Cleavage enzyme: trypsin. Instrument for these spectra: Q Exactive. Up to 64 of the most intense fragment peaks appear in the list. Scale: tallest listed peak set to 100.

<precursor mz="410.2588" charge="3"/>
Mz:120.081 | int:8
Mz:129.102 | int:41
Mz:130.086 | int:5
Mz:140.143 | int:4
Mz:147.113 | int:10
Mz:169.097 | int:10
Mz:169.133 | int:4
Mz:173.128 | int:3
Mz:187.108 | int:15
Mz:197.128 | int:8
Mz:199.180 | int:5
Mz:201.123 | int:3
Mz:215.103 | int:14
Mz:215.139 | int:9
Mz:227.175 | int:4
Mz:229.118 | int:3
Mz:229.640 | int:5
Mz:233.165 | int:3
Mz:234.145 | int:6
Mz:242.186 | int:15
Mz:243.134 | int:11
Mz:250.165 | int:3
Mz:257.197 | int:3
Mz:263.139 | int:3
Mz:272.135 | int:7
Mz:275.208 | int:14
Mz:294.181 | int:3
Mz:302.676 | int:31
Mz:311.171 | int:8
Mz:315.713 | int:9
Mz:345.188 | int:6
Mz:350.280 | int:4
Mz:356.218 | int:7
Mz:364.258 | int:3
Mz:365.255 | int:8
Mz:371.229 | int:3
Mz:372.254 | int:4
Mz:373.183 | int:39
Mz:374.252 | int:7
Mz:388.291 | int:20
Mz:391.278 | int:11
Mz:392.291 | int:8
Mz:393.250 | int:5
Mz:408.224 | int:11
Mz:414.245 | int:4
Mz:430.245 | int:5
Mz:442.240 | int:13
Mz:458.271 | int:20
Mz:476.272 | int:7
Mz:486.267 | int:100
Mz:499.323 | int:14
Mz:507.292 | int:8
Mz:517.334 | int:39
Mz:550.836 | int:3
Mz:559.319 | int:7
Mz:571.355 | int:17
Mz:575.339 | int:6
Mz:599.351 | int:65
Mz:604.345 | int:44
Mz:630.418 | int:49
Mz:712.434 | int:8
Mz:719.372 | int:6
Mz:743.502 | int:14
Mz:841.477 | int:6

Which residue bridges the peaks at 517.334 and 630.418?
They sit 113.084 apart, and that matches leucine or isoleucine (L/I) (residue mass 113.084).

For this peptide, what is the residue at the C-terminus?
Lysine (K).

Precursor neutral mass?
A neutral mass of 1227.755 Da follows from (m/z − 1.00728) × 3.

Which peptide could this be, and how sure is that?
1) EILSRLKELK	high, 90%

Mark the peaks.
129.102 (y1-H2O) | 130.086 (y1-NH3) | 147.113 (y1) | 215.139 (a2) | 242.186 (y2-H2O) | 243.134 (b2) | 250.165 (y4-H2O++) | 315.713 (y5++) | 356.218 (b3) | 371.229 (y3-H2O) | 499.323 (y4-H2O) | 517.334 (y4) | 571.355 (a5) | 599.351 (b5) | 630.418 (y5) | 712.434 (b6)

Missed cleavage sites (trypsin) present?
2: after R5 and K7.